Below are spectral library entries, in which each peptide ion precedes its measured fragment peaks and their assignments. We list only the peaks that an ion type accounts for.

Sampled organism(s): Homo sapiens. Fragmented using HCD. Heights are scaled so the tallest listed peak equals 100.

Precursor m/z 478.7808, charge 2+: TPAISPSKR
#1 141.102/13 "int(PA-CO)"
#2 157.133/7 "int(AI-CO)"
#3 169.097/27 "int(PA)"
#4 171.112/31 "a2"
#5 175.118/22 "y1"
#6 181.096/3 "b2-H2O"
#7 185.127/3 "int(AI)"
#8 199.107/33 "b2"
#9 201.123/3 "int(IS)"
#10 252.134/8 "b3-H2O"
#11 270.144/42 "b3"
#12 282.181/5 "int(PAI)"
#13 287.670/4 "y5++"
#14 344.213/4 "y6++"
#15 355.233/6 "a4"
#16 369.213/3 "int(PAIS)"
#17 379.728/14 "y7++"
#18 383.226/6 "b4"
#19 428.255/100 "y8++"
#20 469.774/8 "precursor-H2O++"
#21 487.298/33 "y4"
#22 574.330/91 "y5"
#23 687.412/62 "y6"
#24 741.426/3 "y7-NH3"
#25 758.450/83 "y7"
#26 855.504/10 "y8"
Estimated confidence: 0.99

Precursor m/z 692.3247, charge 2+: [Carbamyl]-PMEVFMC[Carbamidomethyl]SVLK
#1 104.053/5 "imm. M"
#2 113.071/38 "a1"
#3 120.081/8 "imm. F"
#4 129.102/11 "y1-H2O"
#5 130.086/9 "y1-NH3"
#6 141.065/90 "b1"
#7 147.112/17 "y1"
#8 242.185/2 "y2-H2O"
#9 244.110/38 "a2"
#10 260.195/16 "y2"
#11 261.089/23 "int(ME)"
#12 272.105/55 "b2"
#13 279.114/2 "int(FM)"
#14 292.076/1 "int(MC[Carbamidomethyl])"
#15 329.126/5 "int(C[Carbamidomethyl]SV-H2O)"
#16 347.137/5 "int(C[Carbamidomethyl]SV)"
#17 359.265/5 "y3"
#18 360.159/4 "int(MEV)"
#19 373.152/7 "a3"
#20 401.147/100 "b3"
#21 439.143/3 "int(FMC[Carbamidomethyl])"
#22 446.295/12 "y4"
#23 460.220/2 "int(C[Carbamidomethyl]SVL)"
#24 472.217/3 "a4"
#25 478.178/1 "int(MC[Carbamidomethyl]SV)"
#26 500.214/29 "b4"
#27 606.325/20 "y5"
#28 647.282/9 "b5"
#29 737.365/20 "y6"
#30 884.431/51 "y7"
#31 983.499/21 "y8"
#32 1112.545/11 "y9"
Estimated confidence: 0.99

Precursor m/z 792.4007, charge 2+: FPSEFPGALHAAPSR
#1 110.071/6 "imm. H"
#2 120.081/21 "imm. F"
#3 167.081/3 "int(PS-H2O)"
#4 185.092/5 "int(PS)"
#5 217.134/3 "a2"
#6 245.128/6 "b2"
#7 296.124/6 "int(PSE-H2O)"
#8 314.133/14 "int(PSE)"
#9 332.158/4 "b3"
#10 359.203/7 "y3"
#11 433.207/8 "a4"
#12 443.185/4 "b4-H2O"
#13 461.201/26 "b4"
#14 488.767/14 "y10++"
#15 501.274/5 "y5"
#16 562.298/4 "y11++"
#17 638.335/13 "y6"
#18 718.865/14 "y14++"
#19 879.478/6 "y9"
#20 976.529/100 "y10"
#21 1123.600/24 "y11"
#22 1339.672/17 "y13"
Estimated confidence: 0.99

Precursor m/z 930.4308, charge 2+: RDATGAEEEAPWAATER
#1 112.087/4 "imm. R-NH3"
#2 157.109/7 "y1-H2O"
#3 158.093/3 "y1-NH3"
#4 175.119/42 "y1"
#5 213.087/2 "int(TE-H2O)"
#6 231.098/4 "int(TE)"
#7 255.109/4 "b2-NH3"
#8 256.144/3 "int(PW-CO)"
#9 272.136/21 "b2"
#10 284.140/2 "int(PW)"
#11 287.135/3 "y2-NH3"
#12 304.161/3 "y2"
#13 330.129/1 "int(AEE)"
#14 343.173/2 "b3"
#15 355.179/4 "int(APW)"
#16 388.183/7 "y3-NH3"
#17 405.209/3 "y3"
#18 426.217/2 "int(APWA)"
#19 444.220/3 "b4"
#20 459.219/4 "y4-NH3"
#21 476.246/4 "y4"
#22 480.209/2 "b9++"
#23 515.726/2 "b10++"
#24 530.258/2 "y5-NH3"
#25 547.285/3 "y5"
#26 555.251/1 "b6-NH3"
#27 564.252/2 "b11++"
#28 572.278/3 "b6"
#29 657.292/3 "b12++"
#30 673.327/2 "a7"
#31 692.809/3 "b13++"
#32 701.321/13 "b7"
#33 802.371/2 "a8"
#34 830.360/7 "b8"
#35 830.421/6 "y7"
#36 901.456/22 "y8"
#37 921.424/28 "precursor-H2O++"
#38 921.918/100 "precursor-NH3++"
#39 942.381/2 "b9-NH3"
#40 959.406/22 "b9"
#41 1002.447/4 "a10"
#42 1012.434/1 "b10-H2O"
#43 1013.417/3 "b10-NH3"
#44 1030.435/21 "b10"
#45 1159.537/12 "y10"
#46 1285.574/3 "a12"
#47 1288.584/3 "y11"
#48 1313.581/5 "b12"
#49 1359.609/1 "y12"
#50 1384.609/4 "b13"
#51 1416.638/3 "y13"
#52 1455.650/5 "b14"
#53 1517.685/3 "y14"
#54 1588.719/11 "y15"
#55 1657.747/2 "a16"
#56 1668.723/1 "b16-NH3"
#57 1685.741/10 "b16"
#58 1703.756/5 "y16"
Estimated confidence: 0.99

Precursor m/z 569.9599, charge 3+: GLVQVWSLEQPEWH
#1 110.073/19 "imm. H"
#2 143.119/38 "a2"
#3 156.078/64 "y1"
#4 159.093/40 "imm. W"
#5 171.114/23 "b2"
#6 173.130/16 "int(SL-CO)"
#7 183.114/7 "int(SL-H2O)"
#8 199.109/9 "int(PE-CO)"
#9 200.141/12 "int(VQ-CO)"
#10 201.125/9 "int(SL)"
#11 209.094/4 "int(PE-H2O)"
#12 215.141/5 "int(LE-CO)"
#13 227.104/35 "int(PE)"
#14 228.136/45 "int(VQ)"
#15 240.100/13 "int(EQ-H2O)"
#16 243.135/7 "int(LE)"
#17 256.110/4 "int(WS-H2O)"
#18 258.111/10 "int(EQ)"
#19 258.161/4 "int(VW-CO)"
#20 270.183/17 "b3"
#21 274.120/4 "int(WS)"
#22 284.632/24 "y4++"
#23 286.157/8 "int(VW)"
#24 324.147/11 "y2-H2O"
#25 327.205/10 "int(VQV)"
#26 330.168/6 "int(SLE)"
#27 339.656/11 "y5-H2O++"
#28 342.158/58 "y2"
#29 371.193/4 "int(LEQ)"
#30 373.191/4 "int(VWS)"
#31 381.215/7 "b4-NH3"
#32 398.242/12 "b4"
#33 413.185/25 "y6++"
#34 453.190/11 "y3-H2O"
#35 458.226/3 "int(SLEQ)"
#36 469.320/4 "a5"
#37 471.201/13 "y3"
#38 480.288/5 "b5-NH3"
#39 497.312/9 "b5"
#40 501.249/3 "int(QVWS)"
#41 516.248/4 "int(WSLE)"
#42 541.247/4 "int(QPEW)"
#43 550.243/5 "y4-H2O"
#44 568.256/100 "y4"
#45 678.304/15 "y5-H2O"
#46 679.291/40 "y5-NH3"
#47 683.393/4 "b6"
#48 752.414/4 "b7-H2O"
#49 770.429/8 "b7"
#50 807.344/10 "y6-H2O"
#51 825.356/13 "y6"
#52 938.444/5 "y7"
#53 1008.453/3 "y8-NH3"
#54 1025.479/10 "y8"
Estimated confidence: 0.99

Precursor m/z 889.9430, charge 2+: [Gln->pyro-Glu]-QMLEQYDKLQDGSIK
#1 129.103/36 "y1-H2O"
#2 130.087/28 "y1-NH3"
#3 136.077/7 "imm. Y"
#4 147.114/50 "y1"
#5 215.141/6 "int(LE-CO)"
#6 240.099/21 "int(EQ-H2O)"
#7 242.078/3 "int(DGS-H2O)"
#8 242.151/4 "int(LQ)"
#9 242.188/4 "y2-H2O"
#10 243.083/5 "b2"
#11 243.135/59 "int(LE)"
#12 258.110/23 "int(EQ)"
#13 260.089/4 "int(DGS)"
#14 260.198/25 "y2"
#15 328.172/17 "a3"
#16 347.230/11 "y3"
#17 353.185/6 "int(LEQ-H2O)"
#18 356.166/69 "b3"
#19 371.195/26 "int(LEQ)"
#20 386.242/13 "y4-H2O"
#21 388.147/3 "int(QDGS)"
#22 404.253/100 "y4"
#23 444.764/4 "y8++"
#24 457.214/7 "a4"
#25 485.210/52 "b4"
#26 485.274/6 "int(DKLQ)"
#27 519.281/39 "y5"
#28 583.812/6 "y10++"
#29 595.263/3 "b5-H2O"
#30 613.268/24 "b5"
#31 629.335/11 "y6-H2O"
#32 630.319/23 "y6-NH3"
#33 638.835/17 "y11-H2O++"
#34 639.330/28 "y11-NH3++"
#35 647.341/43 "y6"
#36 703.357/12 "y12-H2O++"
#37 712.363/17 "y12++"
#38 760.425/52 "y7"
#39 768.904/16 "y13++"
#40 776.331/18 "b6"
#41 870.513/4 "y8-H2O"
#42 880.936/21 "precursor-H2O++"
#43 881.434/41 "precursor-NH3++"
#44 985.542/7 "y9-H2O"
#45 1003.550/56 "y9"
#46 1019.454/5 "b8"
#47 1114.530/11 "b9-H2O"
#48 1132.543/19 "b9"
#49 1148.606/7 "y10-H2O"
#50 1149.581/9 "y10-NH3"
#51 1166.613/65 "y10"
#52 1260.608/15 "b10"
#53 1276.654/5 "y11-H2O"
#54 1277.645/18 "y11-NH3"
#55 1294.675/18 "y11"
#56 1358.614/3 "b11-NH3"
#57 1375.629/33 "b11"
#58 1423.711/8 "y12"
#59 1501.679/9 "b13-H2O"
#60 1614.763/4 "b14-H2O"
Estimated confidence: 0.99